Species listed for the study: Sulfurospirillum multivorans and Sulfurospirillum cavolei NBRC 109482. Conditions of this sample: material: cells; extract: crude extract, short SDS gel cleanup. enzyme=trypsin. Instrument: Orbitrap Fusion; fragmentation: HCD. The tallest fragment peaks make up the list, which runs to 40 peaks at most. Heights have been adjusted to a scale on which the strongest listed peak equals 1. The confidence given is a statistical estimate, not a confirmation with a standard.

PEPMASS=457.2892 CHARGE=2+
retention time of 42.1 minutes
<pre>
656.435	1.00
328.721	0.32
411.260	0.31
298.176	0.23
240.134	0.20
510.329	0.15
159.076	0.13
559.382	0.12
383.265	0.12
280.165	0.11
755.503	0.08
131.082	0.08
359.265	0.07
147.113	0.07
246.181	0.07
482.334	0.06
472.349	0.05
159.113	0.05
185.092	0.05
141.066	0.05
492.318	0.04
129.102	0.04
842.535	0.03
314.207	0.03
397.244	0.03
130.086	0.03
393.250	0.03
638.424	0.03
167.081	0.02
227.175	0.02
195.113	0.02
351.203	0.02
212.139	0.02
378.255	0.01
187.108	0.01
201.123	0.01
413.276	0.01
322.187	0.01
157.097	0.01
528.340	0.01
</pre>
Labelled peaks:
y1 +K	147.113
y2 +V	246.181
y3 +L	359.265
y4 +L	472.349
y5 +S	559.382
y6 +P	656.435
y6++	328.721
y7 +V	755.503
y7++	378.255
y8 +S	842.535
b2 +AS	159.076
y1-H2O	129.102
y1-NH3	130.086
y6-H2O	638.424
b2-H2O	141.066
b3-H2O	240.134
a2	131.082
internal PS-CO	157.097
internal SV-CO	159.113
internal PS-H2O	167.081
internal PS	185.092
internal SV	187.108
internal SL	201.123
internal LL	227.175
internal PSL-H2O	280.165
internal PSL	298.176
internal SLL	314.207
internal VPSL	397.244
internal PSLL	411.260
internal SLLV	413.276
internal PSLLV	510.329
Likeliest peptide: ASVPSLLVK - 0.99
Mods: none; Calculated mass: 912.5644 Da; Precursor error: -0.6 ppm; Share of listed intensity explained: 92%; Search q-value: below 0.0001; Protein: Large ribosomal subunit protein uL2 (rplB, A0AA86AND8); Taxon: Sulfurospirillum multivorans; Observed mass: 912.564 Da; Order taken from the database: none